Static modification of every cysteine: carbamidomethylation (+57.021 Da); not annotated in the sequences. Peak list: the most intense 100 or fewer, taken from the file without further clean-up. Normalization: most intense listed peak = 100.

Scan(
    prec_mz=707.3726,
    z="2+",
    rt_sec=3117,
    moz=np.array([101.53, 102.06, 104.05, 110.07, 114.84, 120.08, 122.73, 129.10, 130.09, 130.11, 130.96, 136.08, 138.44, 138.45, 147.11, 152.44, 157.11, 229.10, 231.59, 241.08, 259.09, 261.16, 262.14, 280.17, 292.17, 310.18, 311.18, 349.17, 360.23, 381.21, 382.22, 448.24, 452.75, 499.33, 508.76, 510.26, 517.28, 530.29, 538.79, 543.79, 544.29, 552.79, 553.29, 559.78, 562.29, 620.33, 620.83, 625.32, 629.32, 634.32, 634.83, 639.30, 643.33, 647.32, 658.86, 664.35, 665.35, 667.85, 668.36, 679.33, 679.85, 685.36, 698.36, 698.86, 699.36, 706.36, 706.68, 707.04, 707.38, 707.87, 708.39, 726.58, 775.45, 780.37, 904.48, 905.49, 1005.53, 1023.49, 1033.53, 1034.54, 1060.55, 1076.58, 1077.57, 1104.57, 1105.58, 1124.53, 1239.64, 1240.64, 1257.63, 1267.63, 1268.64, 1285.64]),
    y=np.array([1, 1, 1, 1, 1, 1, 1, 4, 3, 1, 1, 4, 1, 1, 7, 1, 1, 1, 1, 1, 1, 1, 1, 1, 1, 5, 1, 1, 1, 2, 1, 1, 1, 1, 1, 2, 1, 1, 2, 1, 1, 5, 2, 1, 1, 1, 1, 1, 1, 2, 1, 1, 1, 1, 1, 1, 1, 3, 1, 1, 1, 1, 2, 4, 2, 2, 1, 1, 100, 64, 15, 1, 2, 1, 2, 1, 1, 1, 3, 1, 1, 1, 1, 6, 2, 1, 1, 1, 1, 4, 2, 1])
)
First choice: RKLTFEEEAYK [99%]
Mods: none
Chemical formula: C64H100N16O20
Calculated monoisotopic mass: 1412.7300 Da
Precursor mass error: +0.5 ppm
Explained intensity: 87%
Bonds covered: 7 of 10
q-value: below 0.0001
Observed mass: 1412.731 Da
Matched peaks: y1 147.11; y2 310.18; y3 381.21; y4 510.26; y5 639.30; y10 1257.63; y10^2+ 629.32; b4 499.33; b6 775.45; b7 904.48; b7^2+ 452.75; b8 1033.53; b8^2+ 517.28; b9 1104.57; b9^2+ 552.79; b10 1267.63; b10^2+ 634.32; y1-H2O 129.10; y1-NH3 130.09; y2-H2O 292.17; y10-H2O 1239.64; y10-H2O^2+ 620.33; b8-NH3^2+ 508.76; b9-H2O^2+ 543.79; b10-H2O^2+ 625.32; a8 1005.53; a9 1076.58; precursor-H2O^2+ 698.36; precursor-NH3^2+ 698.86; precursor^2+ 707.38; EE-H2O internal 241.08; EE internal 259.09; immonium E 102.06; immonium F 120.08; immonium Y 136.08; y1-H2O iso1 130.11; y2 iso1 311.18; y3 iso1 382.22; b9-H2O^2+ iso1 544.29; b9^2+ iso1 553.29; y10-H2O^2+ iso1 620.83; precursor-NH3^2+ iso1 699.36; precursor^2+ iso1 707.87; b7 iso1 905.49; b8 iso1 1034.54; b9 iso1 1105.58; y10-H2O iso1 1240.64; b10 iso1 1268.64

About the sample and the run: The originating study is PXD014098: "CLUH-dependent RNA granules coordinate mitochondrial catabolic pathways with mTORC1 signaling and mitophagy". The sample derives from Mus musculus. The digest was prepared with trypsin. Instrument and fragmentation method: Q Exactive, HCD.